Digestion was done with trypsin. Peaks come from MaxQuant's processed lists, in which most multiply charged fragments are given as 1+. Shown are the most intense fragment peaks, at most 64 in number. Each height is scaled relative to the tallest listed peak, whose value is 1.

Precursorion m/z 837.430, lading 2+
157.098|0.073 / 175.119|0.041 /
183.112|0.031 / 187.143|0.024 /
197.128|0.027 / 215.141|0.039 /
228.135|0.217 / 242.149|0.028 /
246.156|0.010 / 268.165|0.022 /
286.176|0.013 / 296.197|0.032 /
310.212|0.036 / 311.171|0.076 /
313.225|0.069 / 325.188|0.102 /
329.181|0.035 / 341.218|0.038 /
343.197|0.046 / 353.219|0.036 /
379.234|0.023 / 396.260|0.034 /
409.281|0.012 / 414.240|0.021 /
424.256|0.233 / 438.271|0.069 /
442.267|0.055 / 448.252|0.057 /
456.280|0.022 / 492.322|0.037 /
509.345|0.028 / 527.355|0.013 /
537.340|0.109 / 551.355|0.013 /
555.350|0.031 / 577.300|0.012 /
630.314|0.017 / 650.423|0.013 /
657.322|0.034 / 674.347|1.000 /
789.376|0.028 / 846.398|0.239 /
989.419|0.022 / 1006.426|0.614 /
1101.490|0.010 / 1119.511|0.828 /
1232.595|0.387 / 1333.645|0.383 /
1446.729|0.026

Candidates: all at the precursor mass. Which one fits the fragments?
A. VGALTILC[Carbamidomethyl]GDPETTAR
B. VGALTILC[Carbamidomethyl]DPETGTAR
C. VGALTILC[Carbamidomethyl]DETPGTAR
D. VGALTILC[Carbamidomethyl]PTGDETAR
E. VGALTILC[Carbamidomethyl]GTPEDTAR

Choose A, VGALTILC[Carbamidomethyl]GDPETTAR.

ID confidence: very high
Matched peaks: 674.347 y6+, 1119.511 y10+, 1006.426 y9+, 1232.595 y11+, 1333.645 y12+, 846.398 y8+, 424.256 b5-H2O+, 228.135 b3+, 537.340 b6-H2O+, 157.098 b2+, 313.225 a4+, 448.252 y4+, 442.267 b5+, 343.197 int GALT, 175.119 y1+, 215.141 int LT, 341.218 b4+, 657.322 y6-NH3+, 555.350 b6+, 242.149 int GAL, 789.376 y7+, 197.128 int LT-H2O, 1446.729 y13+, 187.143 int LT-CO, 268.165 int ALT-H2O, 527.355 a6+, 650.423 b7-H2O+, 286.176 int ALT, 577.300 y5+, 246.156 y2+